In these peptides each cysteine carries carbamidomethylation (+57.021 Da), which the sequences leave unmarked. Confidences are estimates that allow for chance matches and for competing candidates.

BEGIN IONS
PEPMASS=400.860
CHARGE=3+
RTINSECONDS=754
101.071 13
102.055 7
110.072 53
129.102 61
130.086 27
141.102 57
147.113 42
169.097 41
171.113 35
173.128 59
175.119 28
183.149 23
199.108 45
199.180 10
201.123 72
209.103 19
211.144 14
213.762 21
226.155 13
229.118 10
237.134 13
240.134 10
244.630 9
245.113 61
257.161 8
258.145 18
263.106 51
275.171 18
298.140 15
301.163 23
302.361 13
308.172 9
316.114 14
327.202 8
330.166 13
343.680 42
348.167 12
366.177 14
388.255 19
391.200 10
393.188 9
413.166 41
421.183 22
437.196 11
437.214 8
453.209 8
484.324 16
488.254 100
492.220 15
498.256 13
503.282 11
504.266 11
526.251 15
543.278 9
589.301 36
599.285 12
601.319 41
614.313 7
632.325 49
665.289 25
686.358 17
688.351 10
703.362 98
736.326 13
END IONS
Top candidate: VEVHAPDAHPE
ID confidence: good, 90%
Calculated monoisotopic mass: 1199.5571 Da | Matched intensity: 16% | Bonds covered: 6 of 10 | Protein's organism: Legionella pneumophila | Observed mass: 1199.558 Da | Termini: one end was not made by the enzyme | Residues whose order the peaks leave open: V1-E2, P6-D7, A8-H9, P10-E11
Peak annotations:
  102.055 E immonium
  110.072 H immonium
  201.123 a2
  229.118 b2
  245.113 y2
  437.196 y8++
  453.209 y4
  665.289 y6
  736.326 y7

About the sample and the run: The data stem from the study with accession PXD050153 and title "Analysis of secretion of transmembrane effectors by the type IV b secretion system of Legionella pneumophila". The sample comes from Legionella pneumophila. The protease used was trypsin. MS instrument: Q Exactive | fragmentation: HCD.